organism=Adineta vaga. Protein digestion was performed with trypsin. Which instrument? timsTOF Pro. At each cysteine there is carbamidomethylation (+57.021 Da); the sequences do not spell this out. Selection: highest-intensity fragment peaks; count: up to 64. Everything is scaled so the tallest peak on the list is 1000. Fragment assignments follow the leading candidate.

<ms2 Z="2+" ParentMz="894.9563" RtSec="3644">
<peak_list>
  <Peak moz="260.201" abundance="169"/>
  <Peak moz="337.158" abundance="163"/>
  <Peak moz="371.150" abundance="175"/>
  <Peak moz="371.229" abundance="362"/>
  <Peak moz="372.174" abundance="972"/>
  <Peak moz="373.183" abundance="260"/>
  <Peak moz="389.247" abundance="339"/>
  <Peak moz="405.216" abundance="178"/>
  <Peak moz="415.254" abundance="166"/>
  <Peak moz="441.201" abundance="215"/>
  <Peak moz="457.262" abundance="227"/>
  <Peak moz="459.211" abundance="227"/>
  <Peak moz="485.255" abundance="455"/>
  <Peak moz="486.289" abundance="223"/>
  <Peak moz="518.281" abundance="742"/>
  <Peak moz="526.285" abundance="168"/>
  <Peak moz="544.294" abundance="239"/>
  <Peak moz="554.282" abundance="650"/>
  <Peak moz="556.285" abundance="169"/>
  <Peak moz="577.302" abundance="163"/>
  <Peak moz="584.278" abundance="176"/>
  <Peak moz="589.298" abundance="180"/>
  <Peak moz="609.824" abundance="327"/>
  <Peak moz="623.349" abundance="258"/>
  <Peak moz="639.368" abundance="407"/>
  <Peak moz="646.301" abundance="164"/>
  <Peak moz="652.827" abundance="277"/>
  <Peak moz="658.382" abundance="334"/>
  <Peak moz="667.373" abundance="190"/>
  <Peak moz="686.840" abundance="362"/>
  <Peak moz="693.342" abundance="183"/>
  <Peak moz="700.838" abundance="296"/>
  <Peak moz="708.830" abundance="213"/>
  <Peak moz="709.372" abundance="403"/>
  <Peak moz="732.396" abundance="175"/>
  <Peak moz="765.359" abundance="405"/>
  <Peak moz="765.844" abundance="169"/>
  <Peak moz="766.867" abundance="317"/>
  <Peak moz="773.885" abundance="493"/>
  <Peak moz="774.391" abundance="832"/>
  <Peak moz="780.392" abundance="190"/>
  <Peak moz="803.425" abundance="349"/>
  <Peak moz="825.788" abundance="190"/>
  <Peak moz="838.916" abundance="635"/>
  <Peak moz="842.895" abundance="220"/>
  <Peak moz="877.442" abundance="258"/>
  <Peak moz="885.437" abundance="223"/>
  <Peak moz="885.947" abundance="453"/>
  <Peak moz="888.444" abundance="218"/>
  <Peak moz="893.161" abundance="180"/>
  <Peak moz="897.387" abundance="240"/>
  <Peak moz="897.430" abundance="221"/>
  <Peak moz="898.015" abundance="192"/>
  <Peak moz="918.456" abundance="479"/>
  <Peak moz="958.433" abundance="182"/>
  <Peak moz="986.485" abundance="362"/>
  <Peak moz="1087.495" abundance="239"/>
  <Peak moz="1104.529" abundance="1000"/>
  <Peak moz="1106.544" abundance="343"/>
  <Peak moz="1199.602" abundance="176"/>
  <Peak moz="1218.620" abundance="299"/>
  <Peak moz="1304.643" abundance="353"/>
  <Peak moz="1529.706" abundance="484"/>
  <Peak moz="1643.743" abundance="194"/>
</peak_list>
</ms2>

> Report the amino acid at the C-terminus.
That is lysine (K).

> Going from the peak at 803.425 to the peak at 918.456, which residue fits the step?
Peak-to-peak difference 115.031; matches aspartate (D), residue mass 115.027.

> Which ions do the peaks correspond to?
y2 (260.201), y4 (518.281), y6 (803.425), y7 (918.456), y8 (1104.529), y10 (1304.643), y10^2+ (652.827), y11^2+ (709.372), y12^2+ (773.885), b3 (372.174), b4 (485.255), b8 (986.485), b11^2+ (700.838), b12 (1529.706), b12^2+ (765.359), y3-H2O (371.229), y8-NH3 (1087.495), y9-H2O (1199.602), b5-H2O (554.282), b6-H2O (667.373), a4 (457.262), p-H2O^2+ (885.947), EELS internal (459.211), y12^2+ M+1 (774.391)

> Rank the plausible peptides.
LEELSLWDREEELK - very strong

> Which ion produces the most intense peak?
The peak at m/z 1104.529 is the ion y8, which here means the last 8 residues (WDREEELK), charge 1+.

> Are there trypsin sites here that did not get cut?
Yes; the enzyme missed 1, after R9.

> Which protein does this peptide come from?
Uncharacterized protein (EDS130_LOCUS2234, A0A813PAX8, Adineta ricciae), residues 253 to 266 (shared; other genes: 17).

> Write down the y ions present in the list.
y2, y4, y6, y7, y8, y10, y11 and y12.